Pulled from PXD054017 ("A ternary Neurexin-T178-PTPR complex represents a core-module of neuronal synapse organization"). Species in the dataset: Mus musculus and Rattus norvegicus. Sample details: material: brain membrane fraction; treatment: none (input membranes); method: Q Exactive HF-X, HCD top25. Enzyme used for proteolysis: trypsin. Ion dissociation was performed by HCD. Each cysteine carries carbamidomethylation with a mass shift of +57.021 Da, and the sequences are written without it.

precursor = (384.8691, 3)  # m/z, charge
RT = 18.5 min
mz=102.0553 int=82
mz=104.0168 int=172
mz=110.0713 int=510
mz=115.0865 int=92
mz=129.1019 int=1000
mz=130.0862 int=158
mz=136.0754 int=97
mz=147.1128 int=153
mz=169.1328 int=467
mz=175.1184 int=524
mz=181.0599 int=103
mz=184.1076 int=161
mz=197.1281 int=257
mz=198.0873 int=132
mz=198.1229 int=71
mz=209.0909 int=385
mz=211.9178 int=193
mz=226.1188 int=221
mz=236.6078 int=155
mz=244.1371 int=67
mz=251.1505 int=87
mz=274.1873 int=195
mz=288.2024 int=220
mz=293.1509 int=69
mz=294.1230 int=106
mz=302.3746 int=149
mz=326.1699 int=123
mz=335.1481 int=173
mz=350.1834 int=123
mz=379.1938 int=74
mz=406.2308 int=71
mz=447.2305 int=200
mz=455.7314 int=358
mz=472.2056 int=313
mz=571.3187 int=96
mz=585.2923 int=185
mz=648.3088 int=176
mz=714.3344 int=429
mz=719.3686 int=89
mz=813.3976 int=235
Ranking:
1. NKPVELHCR, probability 0.99
Chemical formula: C48H81N17O14S; Calculated monoisotopic mass: 1151.5870 Da; Precursor mass error: -1.3 ppm; Share of listed intensity explained: 50%; Bond coverage: 7 of 8; Order not shown by the fragments: N1-K2
Fragment ions: y1 175.1184, y2 335.1481, y3 472.2056, y3++ 236.6078, y4 585.2923, y4++ 293.1509, y5 714.3344, y6 813.3976, y7++ 455.7314, b2-NH3 226.1188, parent-NH3+++ 379.1938, int(PV-CO) 169.1328, int(PV) 197.1281, int(LH) 251.1505, int(PVE) 326.1699, imm(E) 102.0553, imm(H) 110.0713